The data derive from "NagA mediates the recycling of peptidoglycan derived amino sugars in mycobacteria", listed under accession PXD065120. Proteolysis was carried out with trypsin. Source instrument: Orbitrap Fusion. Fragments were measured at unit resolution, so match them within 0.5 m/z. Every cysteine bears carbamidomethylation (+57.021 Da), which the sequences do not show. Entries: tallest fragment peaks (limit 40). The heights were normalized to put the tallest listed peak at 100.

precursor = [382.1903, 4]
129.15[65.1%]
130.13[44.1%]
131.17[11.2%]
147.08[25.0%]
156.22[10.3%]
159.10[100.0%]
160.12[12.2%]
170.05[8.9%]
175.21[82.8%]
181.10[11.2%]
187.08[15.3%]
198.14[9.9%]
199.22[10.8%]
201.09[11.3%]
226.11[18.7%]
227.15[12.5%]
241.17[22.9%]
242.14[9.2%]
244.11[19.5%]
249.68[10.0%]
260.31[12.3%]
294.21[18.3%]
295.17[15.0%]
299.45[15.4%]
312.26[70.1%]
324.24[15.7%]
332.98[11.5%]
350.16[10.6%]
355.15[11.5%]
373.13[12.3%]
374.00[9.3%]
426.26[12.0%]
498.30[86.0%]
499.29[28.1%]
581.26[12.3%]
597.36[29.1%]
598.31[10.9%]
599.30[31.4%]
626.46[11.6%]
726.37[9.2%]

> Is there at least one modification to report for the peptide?
No, nothing to report.

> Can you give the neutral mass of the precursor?
Multiplying (m/z − 1.00728) by 4 gives a neutral mass of 1524.732 Da.

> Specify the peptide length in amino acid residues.
Length: 12 residues.

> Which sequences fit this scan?
#1 LQDEKDAEVWHR (confidence 99%)

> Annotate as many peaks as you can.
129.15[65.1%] none
130.13[44.1%] none
131.17[11.2%] none
147.08[25.0%] none
156.22[10.3%] none
159.10[100.0%] imm(W)
160.12[12.2%] none
170.05[8.9%] none
175.21[82.8%] y1
181.10[11.2%] none
187.08[15.3%] none
198.14[9.9%] none
199.22[10.8%] none
201.09[11.3%] none
226.11[18.7%] none
227.15[12.5%] none
241.17[22.9%] none
242.14[9.2%] none
244.11[19.5%] none
249.68[10.0%] none
260.31[12.3%] none
294.21[18.3%] y2-H2O
295.17[15.0%] none
299.45[15.4%] none
312.26[70.1%] y2
324.24[15.7%] none
332.98[11.5%] none
350.16[10.6%] none
355.15[11.5%] none
373.13[12.3%] none
374.00[9.3%] none
426.26[12.0%] none
498.30[86.0%] y3
499.29[28.1%] y3+i
581.26[12.3%] none
597.36[29.1%] y4
598.31[10.9%] y4+i
599.30[31.4%] none
626.46[11.6%] none
726.37[9.2%] y5

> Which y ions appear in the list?
y1, y2, y3, y4 and y5.

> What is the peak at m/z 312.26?
The ion observed at m/z 312.26 is y2. It represents the last 2 residues (HR), charge 1+.

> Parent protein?
Ribonucleoside-diphosphate reductase subunit beta (nrdF2, I7FIW0), residues 19 to 30.